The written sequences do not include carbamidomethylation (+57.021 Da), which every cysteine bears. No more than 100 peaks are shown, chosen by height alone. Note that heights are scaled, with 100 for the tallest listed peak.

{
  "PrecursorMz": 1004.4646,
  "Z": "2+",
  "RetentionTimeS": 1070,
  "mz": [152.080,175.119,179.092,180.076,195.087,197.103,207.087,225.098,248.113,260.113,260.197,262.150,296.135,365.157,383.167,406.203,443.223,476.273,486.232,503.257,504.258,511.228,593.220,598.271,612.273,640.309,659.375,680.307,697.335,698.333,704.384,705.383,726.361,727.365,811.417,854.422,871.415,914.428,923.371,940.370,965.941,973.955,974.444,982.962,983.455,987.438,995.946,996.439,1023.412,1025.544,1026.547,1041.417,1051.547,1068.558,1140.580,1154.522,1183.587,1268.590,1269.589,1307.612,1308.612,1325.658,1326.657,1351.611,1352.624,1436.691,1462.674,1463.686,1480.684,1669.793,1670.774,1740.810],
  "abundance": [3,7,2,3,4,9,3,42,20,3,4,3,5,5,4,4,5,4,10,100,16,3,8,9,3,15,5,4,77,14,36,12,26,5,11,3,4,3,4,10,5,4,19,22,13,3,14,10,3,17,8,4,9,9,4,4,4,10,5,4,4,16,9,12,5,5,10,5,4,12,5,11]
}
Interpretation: HSASQEGQDTIR(cit)GHPGSSR
Match confidence: 0.90
Modifications: citrullination on R12
Bond coverage: 14 of 18
Taxon: Homo sapiens
Residues whose order the peaks leave open: H1-S2, E6-Q8, G16-S17
Assignments: 175.119 y1+; 262.150 y2+; 406.203 y4+; 503.257 y5+; 640.309 y6+; 697.335 y7+; 854.422 y8+; 1068.558 y10+; 1183.587 y11+; 225.098 b2+; 296.135 b3+; 383.167 b4+; 511.228 b5+; 940.370 b9+; 1041.417 b10+; 1154.522 b11+; 486.232 y5-NH3+; 680.307 y7-NH3+; 1480.684 y14-NH3+; 207.087 b2-H2O+; 365.157 b4-H2O+; 1023.412 b10-H2O+; 197.103 a2+; 995.946 prec-NH3++; 195.087 int GH; 504.258 y5+ isotope; 698.333 y7+ isotope; 996.439 prec-NH3++ isotope

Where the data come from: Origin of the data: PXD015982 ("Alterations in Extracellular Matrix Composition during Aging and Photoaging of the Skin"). In terms of species, the sample is from Homo sapiens. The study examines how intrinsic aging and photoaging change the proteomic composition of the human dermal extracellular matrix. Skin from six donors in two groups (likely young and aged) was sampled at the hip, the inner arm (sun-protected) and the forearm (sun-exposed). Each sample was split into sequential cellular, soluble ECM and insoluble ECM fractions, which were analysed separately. Cryo-milled skin was extracted step-wise into a cellular fraction (NaCl/CHAPS), a soluble ECM fraction (chaotrope) and an insoluble ECM fraction (CNBr digest). Each fraction was digested by FASP with trypsin and analysed by nanoLC C18 120-min gradient on an LTQ Orbitrap Velos with top-20 CID. Sample details: material: skin, inner arm (sun-protected). Proteolysis: trypsin. Acquired on LTQ Orbitrap Velos.